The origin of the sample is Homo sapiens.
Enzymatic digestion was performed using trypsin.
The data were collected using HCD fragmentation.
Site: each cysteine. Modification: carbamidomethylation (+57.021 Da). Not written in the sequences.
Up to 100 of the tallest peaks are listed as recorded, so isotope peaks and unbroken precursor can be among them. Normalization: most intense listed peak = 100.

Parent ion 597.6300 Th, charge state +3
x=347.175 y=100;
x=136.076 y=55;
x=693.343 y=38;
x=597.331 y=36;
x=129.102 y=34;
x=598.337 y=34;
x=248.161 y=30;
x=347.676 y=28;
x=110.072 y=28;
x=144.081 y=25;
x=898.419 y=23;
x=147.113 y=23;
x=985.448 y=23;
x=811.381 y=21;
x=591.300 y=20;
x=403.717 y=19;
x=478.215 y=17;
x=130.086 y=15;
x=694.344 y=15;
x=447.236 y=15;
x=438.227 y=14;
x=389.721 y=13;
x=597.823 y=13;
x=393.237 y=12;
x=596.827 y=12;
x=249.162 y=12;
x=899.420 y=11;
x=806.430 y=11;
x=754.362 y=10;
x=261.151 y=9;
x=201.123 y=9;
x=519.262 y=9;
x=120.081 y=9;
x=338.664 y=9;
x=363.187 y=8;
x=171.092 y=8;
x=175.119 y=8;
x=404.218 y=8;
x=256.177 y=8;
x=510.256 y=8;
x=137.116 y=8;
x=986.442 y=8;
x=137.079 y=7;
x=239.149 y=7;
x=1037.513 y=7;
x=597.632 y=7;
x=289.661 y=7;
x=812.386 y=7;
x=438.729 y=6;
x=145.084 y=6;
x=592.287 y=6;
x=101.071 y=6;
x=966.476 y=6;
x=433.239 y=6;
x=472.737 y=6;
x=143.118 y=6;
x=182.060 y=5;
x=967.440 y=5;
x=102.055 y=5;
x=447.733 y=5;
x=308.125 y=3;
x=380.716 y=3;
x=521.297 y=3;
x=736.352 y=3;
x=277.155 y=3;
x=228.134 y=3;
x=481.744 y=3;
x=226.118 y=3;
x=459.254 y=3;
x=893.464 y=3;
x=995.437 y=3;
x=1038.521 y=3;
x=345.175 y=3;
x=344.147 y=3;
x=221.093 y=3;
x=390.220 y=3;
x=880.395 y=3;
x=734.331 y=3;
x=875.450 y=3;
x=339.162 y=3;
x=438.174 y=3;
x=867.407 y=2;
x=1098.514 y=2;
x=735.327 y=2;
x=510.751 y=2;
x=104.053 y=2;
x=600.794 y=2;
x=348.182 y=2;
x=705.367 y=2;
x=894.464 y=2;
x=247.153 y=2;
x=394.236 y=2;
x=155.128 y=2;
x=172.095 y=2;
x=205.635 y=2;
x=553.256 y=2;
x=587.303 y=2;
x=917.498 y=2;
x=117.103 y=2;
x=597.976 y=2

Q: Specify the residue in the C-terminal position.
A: Lysine (K).

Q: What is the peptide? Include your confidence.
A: {"VRHQGDLSSGYLDDTK": "firm, 99%"}

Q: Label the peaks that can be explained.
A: [(101.071, "imm. Q"), (110.072, "imm. H"), (120.081, "b2-NH3(2+)"), (129.102, "y1-H2O"), (130.086, "y1-NH3"), (136.076, "imm. Y"), (137.079, "imm. Y iso1"), (147.113, "y1"), (201.123, "internal LS"), (221.093, "internal GY"), (239.149, "b2-NH3"), (248.161, "y2"), (249.162, "internal YL-CO"), (256.177, "b2"), (261.151, "b4(2+)"), (277.155, "internal YL"), (289.661, "b5(2+)"), (308.125, "internal SGY"), (338.664, "b6-NH3(2+)"), (339.162, "b6-NH3(2+) iso1"), (344.147, "internal LDD"), (345.175, "y3-H2O"), (347.175, "b6(2+)"), (347.676, "b6(2+) iso1"), (348.182, "b6(2+) iso2"), (363.187, "y3"), (393.237, "b3"), (403.717, "b7(2+)"), (404.218, "b7(2+) iso1"), (438.174, "internal HQGD"), (438.227, "b8-H2O(2+)"), (438.729, "b8-H2O(2+) iso1"), (447.236, "b8(2+)"), (447.733, "b8(2+) iso1"), (478.215, "y4"), (481.744, "b9-H2O(2+)"), (510.256, "b10-H2O(2+)"), (510.751, "b10-NH3(2+)"), (519.262, "b10(2+)"), (521.297, "b4"), (591.300, "y5"), (600.794, "b11(2+)"), (693.343, "b6"), (694.344, "b6 iso1"), (736.352, "y6-H2O"), (754.362, "y6"), (806.430, "b7"), (811.381, "y7"), (812.386, "y7 iso1"), (875.450, "b8-H2O"), (880.395, "y8-H2O"), (893.464, "b8"), (894.464, "b8 iso1"), (898.419, "y8"), (899.420, "y8 iso1"), (967.440, "y9-H2O"), (985.448, "y9"), (1037.513, "b10"), (1038.521, "b10 iso1")]

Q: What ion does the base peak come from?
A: The signal at m/z 347.175 corresponds to b6(2+), namely the first 6 residues (VRHQGD), charge 2+.